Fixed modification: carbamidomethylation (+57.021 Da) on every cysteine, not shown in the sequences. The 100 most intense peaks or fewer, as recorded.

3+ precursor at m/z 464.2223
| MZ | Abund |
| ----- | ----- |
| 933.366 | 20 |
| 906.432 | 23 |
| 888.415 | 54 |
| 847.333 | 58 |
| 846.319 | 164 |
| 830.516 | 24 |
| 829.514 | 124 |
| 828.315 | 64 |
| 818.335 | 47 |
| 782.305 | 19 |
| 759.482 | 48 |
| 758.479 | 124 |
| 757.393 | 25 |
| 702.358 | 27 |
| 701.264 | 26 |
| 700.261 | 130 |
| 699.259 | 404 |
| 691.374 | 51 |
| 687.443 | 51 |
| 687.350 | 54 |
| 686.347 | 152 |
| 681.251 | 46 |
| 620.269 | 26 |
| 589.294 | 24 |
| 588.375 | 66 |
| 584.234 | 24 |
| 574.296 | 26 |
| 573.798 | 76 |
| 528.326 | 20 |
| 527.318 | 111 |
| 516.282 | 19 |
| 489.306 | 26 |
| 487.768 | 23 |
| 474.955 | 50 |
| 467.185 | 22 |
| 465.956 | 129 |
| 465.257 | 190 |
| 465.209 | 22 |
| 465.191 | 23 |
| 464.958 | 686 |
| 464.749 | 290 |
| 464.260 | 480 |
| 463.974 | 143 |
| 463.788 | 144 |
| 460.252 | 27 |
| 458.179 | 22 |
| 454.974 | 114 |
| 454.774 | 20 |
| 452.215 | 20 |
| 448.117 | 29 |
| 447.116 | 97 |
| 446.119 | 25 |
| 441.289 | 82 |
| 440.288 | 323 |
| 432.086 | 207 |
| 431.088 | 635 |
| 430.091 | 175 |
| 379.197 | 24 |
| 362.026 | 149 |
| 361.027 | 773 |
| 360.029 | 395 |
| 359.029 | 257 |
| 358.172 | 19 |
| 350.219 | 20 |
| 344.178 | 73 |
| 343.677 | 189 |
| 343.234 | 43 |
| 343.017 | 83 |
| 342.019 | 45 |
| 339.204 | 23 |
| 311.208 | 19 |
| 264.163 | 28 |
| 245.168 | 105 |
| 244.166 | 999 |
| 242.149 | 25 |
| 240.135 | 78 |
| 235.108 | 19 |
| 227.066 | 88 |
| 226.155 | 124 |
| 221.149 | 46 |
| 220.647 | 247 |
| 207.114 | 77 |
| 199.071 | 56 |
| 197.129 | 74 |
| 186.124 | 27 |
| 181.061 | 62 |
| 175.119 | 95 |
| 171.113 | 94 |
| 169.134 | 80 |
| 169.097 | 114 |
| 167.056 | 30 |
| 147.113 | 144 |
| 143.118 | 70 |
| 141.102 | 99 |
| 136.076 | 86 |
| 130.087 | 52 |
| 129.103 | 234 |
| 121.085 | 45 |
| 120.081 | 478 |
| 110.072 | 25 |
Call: EDDGKGN[Deamidated]FSPVPK (0.99)
Modified residues: deamidation on N7
Chemical formula: C60H91N15O23
Calculated monoisotopic mass: 1389.6412 Da
Share of listed intensity explained: 34%
Bond coverage: 8 of 12
Protein: Rab GTPase-activating protein 1-like (RABGAP1L, Q5R372)
Order not fixed by the main ion series: E1-D2, K5-F8
Marked peaks:
  120.081 imm. F
  121.085 imm. F isotope
  129.103 y1-H2O
  130.087 y1-NH3
  147.113 y1
  220.647 y4 2+
  221.149 y4 2+ isotope
  226.155 y2-H2O
  227.066 b2-H2O
  244.166 y2
  245.168 y2 isotope
  264.163 y5 2+
  343.234 y3
  358.172 internal DGKG
  440.288 y4
  441.289 y4 isotope
  467.185 b9-H2O 2+
  487.768 y9 2+
  516.282 y10 2+
  527.318 y5
  528.326 y5 isotope
  573.798 y11 2+
  574.296 y11 2+ isotope
  584.234 b6-H2O
  699.259 b7-H2O
  700.261 b7-H2O isotope
  701.264 b7-H2O 2nd isotope
  846.319 b8-H2O
  933.366 b9-H2O

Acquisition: The sample was sourced from Homo sapiens. The protein sample was treated with trypsin for digestion. Fragmentation = HCD.